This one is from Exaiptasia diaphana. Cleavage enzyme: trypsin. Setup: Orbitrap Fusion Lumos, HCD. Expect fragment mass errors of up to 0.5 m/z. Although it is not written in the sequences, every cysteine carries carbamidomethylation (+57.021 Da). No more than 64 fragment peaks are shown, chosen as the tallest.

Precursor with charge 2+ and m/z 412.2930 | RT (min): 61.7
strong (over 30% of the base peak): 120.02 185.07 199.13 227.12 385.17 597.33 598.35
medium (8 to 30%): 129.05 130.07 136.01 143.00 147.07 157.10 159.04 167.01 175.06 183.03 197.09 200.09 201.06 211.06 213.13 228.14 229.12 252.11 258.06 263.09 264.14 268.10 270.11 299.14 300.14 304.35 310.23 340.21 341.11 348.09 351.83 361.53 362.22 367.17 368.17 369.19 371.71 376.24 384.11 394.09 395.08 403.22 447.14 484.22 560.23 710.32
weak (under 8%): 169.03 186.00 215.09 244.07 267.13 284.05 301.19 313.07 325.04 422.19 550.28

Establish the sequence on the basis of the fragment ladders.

Precursor m/z 412.2930 at 2+ works out to 822.571 Da neutral mass.

y ions, from the C-terminus, starting at water plus a proton (19.018):
y1 175.06: +156.04 = R
y3 385.17: +210.11 = a gap consistent with L/I + P
y4 484.22: +99.05 = V
y5 597.33: +113.11 = L/I
y6 710.32: +112.99 = L/I
From the last y ion up to MH+: 113.26 = L/I

b fragments, read from the N-terminus, starting with one proton (1.007):
b2 227.12: +226.11 = a gap consistent with E + P, or L/I + L/I
b3 340.21: +113.09 = L/I

The steps fix LLLV[210.11]R, where a mass stands for residues that they leave open. I and L are not distinguished.

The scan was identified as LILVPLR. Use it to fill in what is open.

210.11 Da is PL, whose residues add up to 210.137.
The peptide's calculated mass is 822.569 Da.

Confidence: 95%
Annotation: 175.06 y1+, 385.17 y3+, 484.22 y4+, 597.33 y5+, 299.14 y5++, 710.32 y6+, 227.12 b2+, 340.21 b3+, 270.11 y2-H2O+, 367.17 y3-H2O+, 368.17 y3-NH3+, 422.19 b4-NH3+, 199.13 a2+, 403.22 precursor-H2O++, 369.19 y3-NH3+ iso1, 598.35 y5+ iso1